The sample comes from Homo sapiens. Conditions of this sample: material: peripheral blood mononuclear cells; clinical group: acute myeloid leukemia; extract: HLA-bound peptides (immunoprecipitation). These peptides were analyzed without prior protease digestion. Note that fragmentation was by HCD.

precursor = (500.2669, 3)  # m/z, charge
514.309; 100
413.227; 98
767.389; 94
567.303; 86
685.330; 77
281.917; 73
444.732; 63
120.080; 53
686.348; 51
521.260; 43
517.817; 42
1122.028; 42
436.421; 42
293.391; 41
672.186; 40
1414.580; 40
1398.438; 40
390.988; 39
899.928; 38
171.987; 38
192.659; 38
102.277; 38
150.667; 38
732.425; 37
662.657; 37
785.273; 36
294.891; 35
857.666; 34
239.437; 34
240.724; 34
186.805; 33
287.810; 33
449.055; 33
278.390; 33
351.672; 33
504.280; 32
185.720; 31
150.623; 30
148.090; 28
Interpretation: NRAAPGAEFAPNKR
Reliability: highly likely, 90%
Other possibilities: none in contention
Modifications: none
Elemental formula: C64H103N23O19
Calculated monoisotopic mass: 1497.7801 Da
Share of listed intensity explained: 26%
Backbone bonds with an ion: 4 of 13
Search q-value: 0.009
Measured neutral mass: 1497.779 Da
Order not fixed by the main ion series: N1-A4, P5-G6, A7-E8, F9-A10, P11-R14
Marked peaks:
m/z 120.080: immonium F
m/z 413.227: b4
m/z 514.309: y4
m/z 567.303: b6
m/z 732.425: y6
m/z 767.389: b8